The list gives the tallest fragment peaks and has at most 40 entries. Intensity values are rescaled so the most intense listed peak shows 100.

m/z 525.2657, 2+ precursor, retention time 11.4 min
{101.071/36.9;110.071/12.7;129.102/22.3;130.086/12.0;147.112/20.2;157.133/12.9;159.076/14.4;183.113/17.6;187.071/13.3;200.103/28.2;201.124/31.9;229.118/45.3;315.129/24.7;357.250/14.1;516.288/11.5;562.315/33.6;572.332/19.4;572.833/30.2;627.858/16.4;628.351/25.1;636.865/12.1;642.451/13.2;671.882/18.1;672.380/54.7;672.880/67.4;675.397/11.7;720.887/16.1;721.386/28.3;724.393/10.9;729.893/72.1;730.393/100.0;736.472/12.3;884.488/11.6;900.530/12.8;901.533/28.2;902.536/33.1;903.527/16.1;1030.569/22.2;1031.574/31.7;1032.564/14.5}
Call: MDQLGMARK [fairly high]
Modifications: none
Precursor error: +1.0 ppm
Bonds covered: 3 of 8
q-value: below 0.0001
Protein match: FeS assembly ATPase SufC (Amuc_0487, B2UNV5)
Species: Akkermansia muciniphila
Fragment matches: {"101.071": "Imm-Q", "129.102": "y1-H2O", "130.086": "y1-NH3", "147.112": "y1", "562.315": "y5", "675.397": "y6"}

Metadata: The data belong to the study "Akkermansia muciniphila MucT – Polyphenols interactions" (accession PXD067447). The sample was taken from Akkermansia muciniphila ATCC BAA-835. Recorded for this sample: strain: MucT (ATCC BAA-835); material: cells; medium: basal medium; treatment: vehicle control; time: 12 h. Proteins were digested with trypsin. Acquisition details: instrument Orbitrap Exploris 480, fragmentation HCD.